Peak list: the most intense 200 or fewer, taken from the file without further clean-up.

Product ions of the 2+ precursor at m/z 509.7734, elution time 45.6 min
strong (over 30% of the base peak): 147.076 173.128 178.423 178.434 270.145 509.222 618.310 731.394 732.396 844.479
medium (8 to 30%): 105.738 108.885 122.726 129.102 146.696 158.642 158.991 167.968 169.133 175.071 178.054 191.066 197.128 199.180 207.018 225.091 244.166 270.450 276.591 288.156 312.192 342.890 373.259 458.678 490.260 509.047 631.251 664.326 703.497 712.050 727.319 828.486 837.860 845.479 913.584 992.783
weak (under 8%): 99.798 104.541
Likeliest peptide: SSLLEKGLDG (70%)
Observed mass: 1017.532 Da
Fragment matches: 147.076 is a2, 175.071 is b2, 191.066 is y2, 270.145 is b3-H2O, 288.156 is b3, 618.310 is y6, 731.394 is y7, 732.396 is y7 13C, 828.486 is b8, 844.479 is y8, 845.479 is y8 13C

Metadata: Taxonomy: Homo sapiens. Recorded for this sample: material: synovial fluid, immunoprecipitated; clinical group: rheumatoid arthritis. enzyme=trypsin. The fragmentation method was HCD, and the measurements were made on Orbitrap Fusion Lumos.